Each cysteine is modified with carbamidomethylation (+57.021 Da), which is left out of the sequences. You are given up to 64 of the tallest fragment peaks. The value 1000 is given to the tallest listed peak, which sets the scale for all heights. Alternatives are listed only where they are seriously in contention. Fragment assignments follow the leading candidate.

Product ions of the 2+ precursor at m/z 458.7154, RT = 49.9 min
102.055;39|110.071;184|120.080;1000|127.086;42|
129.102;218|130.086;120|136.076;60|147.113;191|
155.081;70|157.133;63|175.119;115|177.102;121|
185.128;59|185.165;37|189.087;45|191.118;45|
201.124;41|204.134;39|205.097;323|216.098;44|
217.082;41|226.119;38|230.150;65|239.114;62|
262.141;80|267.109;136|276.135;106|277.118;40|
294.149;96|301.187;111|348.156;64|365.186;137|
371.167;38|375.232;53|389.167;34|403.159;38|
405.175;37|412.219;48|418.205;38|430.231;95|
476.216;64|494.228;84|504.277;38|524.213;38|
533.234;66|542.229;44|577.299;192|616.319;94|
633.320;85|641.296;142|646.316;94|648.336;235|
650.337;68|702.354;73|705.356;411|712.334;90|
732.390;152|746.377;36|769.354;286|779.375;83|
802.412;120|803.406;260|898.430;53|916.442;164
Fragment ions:
- 147.113: y1 +K
- 294.149: y2 +M(+15.99)
- 365.186: y3 +A
- 494.228: y4 +E
- 641.296: y5 +F
- 712.334: y6 +A
- 769.354: y7 +G
- 205.097: b2 +FG
- 276.135: b3 +A
- 129.102: y1-H2O
- 130.086: y1-NH3
- 230.150: y2-CH4SO
- 277.118: y2-NH3
- 301.187: y3-CH4SO
- 348.156: y3-NH3
- 430.231: y4-CH4SO
- 476.216: y4-H2O
- 577.299: y5-CH4SO
- 648.336: y6-CH4SO
- 705.356: y7-CH4SO
- 177.102: a2
- 405.175: int GAFE
- 102.055: imm(E)
- 120.080: imm(F)
ID: FGAFEAM(+15.99)K (99%)
Mods: oxidation on M7; Elemental formula: C42H61N9O12S; Calculated monoisotopic mass: 915.4160 Da; Error: +0.2 ppm; Share of listed intensity explained: 59%; Bond coverage: 7 of 7; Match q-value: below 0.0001; Protein match: Citrate transport protein (g.42918, A0A1B6GPJ7); Position in protein: 106-113; Observed mass: 915.416 Da

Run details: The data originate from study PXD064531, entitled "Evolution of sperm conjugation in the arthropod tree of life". Experimental condition: organism: Cuerna striata; material: spermatostyles (pooled from several males); extract: SDS-PAGE gel slice, in-gel tryptic digest; fraction: gel slice 2. The peptides result from digestion with trypsin. Analysis was carried out on Orbitrap Fusion Lumos.